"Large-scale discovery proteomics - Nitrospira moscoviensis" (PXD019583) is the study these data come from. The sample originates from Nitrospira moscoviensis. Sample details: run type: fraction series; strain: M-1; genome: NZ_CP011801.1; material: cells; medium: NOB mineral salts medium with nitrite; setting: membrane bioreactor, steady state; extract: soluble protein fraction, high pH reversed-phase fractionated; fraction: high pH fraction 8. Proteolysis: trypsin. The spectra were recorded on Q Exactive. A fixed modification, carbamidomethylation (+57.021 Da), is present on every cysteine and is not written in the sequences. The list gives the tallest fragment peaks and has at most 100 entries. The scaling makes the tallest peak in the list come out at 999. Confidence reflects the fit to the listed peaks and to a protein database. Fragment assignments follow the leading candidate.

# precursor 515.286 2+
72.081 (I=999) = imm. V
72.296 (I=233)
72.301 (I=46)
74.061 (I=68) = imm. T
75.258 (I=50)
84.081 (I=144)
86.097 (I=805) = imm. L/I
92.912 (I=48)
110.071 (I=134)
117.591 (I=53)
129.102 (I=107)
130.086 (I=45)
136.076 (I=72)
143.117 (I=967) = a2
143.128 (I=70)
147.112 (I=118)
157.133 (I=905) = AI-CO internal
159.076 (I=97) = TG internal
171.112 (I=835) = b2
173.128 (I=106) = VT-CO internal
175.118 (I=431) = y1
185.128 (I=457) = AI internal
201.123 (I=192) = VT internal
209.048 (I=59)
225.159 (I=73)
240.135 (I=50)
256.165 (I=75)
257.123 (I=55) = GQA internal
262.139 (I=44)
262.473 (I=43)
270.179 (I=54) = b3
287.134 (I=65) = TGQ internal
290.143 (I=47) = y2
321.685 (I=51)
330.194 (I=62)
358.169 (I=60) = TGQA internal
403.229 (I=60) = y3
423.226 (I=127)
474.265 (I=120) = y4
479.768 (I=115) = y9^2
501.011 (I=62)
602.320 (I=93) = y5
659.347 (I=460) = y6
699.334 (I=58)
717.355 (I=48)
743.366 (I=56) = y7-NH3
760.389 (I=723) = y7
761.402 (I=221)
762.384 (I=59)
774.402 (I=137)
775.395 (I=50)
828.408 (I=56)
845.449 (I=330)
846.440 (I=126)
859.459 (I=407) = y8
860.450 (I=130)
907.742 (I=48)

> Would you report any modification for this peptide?
No, none to report.

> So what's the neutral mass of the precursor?
M = (m/z − 1.00728) × 2 = 1028.557 Da.

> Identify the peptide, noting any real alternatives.
AVVTGQAIDR [99%]

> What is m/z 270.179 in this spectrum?
m/z 270.179 corresponds to b3, i.e. the first 3 residues (AVV), charge 1+.

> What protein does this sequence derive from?
PorV/PorQ family protein (NITMOv2_2288, A0A0K2GCV8), residues 67 to 76.

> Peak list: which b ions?
b2 and b3.